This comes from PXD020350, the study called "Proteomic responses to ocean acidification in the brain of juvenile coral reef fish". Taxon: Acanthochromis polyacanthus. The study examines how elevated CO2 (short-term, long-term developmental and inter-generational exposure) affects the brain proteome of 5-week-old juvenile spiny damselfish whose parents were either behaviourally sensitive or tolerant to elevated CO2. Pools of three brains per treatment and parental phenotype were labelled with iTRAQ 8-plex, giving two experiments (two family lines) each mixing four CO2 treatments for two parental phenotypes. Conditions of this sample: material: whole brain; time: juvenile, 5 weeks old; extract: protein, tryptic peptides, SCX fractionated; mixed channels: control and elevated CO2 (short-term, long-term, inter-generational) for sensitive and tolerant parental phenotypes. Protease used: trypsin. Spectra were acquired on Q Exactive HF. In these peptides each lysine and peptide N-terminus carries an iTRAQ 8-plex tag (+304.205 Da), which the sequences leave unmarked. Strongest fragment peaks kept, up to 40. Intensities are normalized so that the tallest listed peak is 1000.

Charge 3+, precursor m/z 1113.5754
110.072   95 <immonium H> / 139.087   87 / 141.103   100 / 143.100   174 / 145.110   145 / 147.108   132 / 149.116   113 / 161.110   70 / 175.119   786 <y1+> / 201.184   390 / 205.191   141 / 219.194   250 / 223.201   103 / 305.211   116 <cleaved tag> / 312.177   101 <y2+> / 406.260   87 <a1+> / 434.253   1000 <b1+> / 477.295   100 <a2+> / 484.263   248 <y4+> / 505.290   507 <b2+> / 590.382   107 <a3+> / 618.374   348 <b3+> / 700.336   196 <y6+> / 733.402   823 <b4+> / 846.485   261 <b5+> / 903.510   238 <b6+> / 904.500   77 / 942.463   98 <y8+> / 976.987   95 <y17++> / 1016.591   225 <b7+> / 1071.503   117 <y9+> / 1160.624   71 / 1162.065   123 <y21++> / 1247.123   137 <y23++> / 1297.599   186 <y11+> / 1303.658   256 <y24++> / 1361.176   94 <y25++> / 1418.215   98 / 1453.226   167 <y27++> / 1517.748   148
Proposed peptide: EALDLGISGPEGIEISRPEELESEATHR (0.99)
PTMs: only the fixed ones; Explained intensity: 76%; Backbone bonds with an ion: 15 of 27; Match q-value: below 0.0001; From protein: Dihydropyrimidinase like 5b (A0A3Q1EZZ6); Position in protein: 204-231; Species: Acanthochromis polyacanthus